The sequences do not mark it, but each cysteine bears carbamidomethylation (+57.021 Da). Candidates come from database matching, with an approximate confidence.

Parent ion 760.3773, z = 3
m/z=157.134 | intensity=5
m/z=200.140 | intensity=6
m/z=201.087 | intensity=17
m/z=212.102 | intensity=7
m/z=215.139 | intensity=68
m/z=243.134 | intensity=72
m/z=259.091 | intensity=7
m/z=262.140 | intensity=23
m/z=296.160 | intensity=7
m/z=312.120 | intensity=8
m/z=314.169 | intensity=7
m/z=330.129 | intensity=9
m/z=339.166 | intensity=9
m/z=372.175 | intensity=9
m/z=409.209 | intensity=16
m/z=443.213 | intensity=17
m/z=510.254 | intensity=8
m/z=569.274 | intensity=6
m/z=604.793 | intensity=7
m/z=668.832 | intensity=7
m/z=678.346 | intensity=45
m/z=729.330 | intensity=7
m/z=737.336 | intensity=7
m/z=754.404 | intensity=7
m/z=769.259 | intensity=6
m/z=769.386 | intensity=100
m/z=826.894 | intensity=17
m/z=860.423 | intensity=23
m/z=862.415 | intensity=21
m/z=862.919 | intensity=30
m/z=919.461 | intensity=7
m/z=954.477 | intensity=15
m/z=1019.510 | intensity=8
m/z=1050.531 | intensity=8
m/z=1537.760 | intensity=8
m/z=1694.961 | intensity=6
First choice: LEEALADPNLYTRDPATFDK (confident)
Theoretical neutral mass: 2278.1117 Da
Mass error: -0.7 ppm
Matched intensity: 82%
Cleavages seen: 11 of 19
Organism: Caulobacter vibrioides
Measured neutral mass: 2278.110 Da
Fragment annotation:
mz,ion
201.09,internal EA
212.10,internal PN
215.14,a2
243.13,b2
259.09,internal EE
262.14,y2
296.16,internal EAL-H2O
312.12,internal EEA-H2O
314.17,internal EAL
330.13,internal EEA
372.18,b3
409.21,y3
443.21,b4
510.25,y4
678.35,y6
769.39,y13(2+)
826.89,y14(2+)
862.42,y15(2+)
862.92,y15(2+) M+1
954.48,y17(2+)
1050.53,y9
1537.76,y13

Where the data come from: The specimen is from Caulobacter vibrioides. The sample: strain: NA1000 derivative; material: cells; extract: anti-FLAG co-immunoprecipitation after formaldehyde crosslinking. The proteins were cleaved with trypsin. The fragmentation method was HCD, and the measurements were made on Q Exactive Plus.